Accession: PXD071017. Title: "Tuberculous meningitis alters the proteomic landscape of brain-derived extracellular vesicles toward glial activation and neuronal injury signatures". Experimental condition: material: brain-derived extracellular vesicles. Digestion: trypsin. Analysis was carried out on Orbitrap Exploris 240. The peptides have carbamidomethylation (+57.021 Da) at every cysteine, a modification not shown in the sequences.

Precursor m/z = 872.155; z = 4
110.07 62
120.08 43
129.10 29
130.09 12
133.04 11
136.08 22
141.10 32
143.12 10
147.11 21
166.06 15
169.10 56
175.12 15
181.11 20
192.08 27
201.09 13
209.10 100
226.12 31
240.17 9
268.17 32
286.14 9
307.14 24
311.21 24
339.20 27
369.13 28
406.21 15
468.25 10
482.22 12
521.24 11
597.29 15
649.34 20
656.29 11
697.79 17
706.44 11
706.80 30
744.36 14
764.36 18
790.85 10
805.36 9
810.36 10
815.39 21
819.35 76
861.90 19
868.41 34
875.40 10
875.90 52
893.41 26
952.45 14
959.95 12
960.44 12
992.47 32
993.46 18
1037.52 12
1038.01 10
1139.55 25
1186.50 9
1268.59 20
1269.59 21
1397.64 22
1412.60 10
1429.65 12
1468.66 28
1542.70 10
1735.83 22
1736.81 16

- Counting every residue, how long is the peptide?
  It has 31 residues.

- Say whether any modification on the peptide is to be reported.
  Yes. What should be reported: deamidation on N9.

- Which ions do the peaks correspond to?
  147.11: y1 | 307.14: y2 | 406.21: y3 | 521.24: y4 | 649.34: y5 | 764.36: y6 | 893.41: y7 | 992.47: y8 | 1139.55: y9 | 1268.59: y10 | 1397.64: y11 | 1468.66: y12 | 1735.83: y15 | 868.41: y15 2+ | 1037.52: y19 2+ | 209.10: b2 | 369.13: b3 | 482.22: b4 | 815.39: b7 | 952.45: b8 | 656.29: b11 2+ | 1412.60: b12 | 706.80: b12 2+ | 790.85: b14 2+ | 819.35: b15 2+ | 875.90: b16 2+ | 959.95: b18 2+ | 129.10: y1-H2O | 130.09: y1-NH3 | 875.40: y7-H2O | 697.79: b12-H2O 2+ | 810.36: b15-H2O 2+ | 181.11: a2 | 141.10: internal PA-CO | 169.10: internal PA | 201.09: internal AE | 226.12: internal PAG | 268.17: internal GLP | 339.20: internal PAGL | 468.25: internal PAVAE | 597.29: internal PAVAEE | 110.07: H immonium | 120.08: F immonium | 133.04: C(cam) immonium | 136.08: Y immonium | 1269.59: y10 isotope

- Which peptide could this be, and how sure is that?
  * AHCIYGLHN(deam)DETPAGLPAVAEEFVEDKDVCK, probability 90%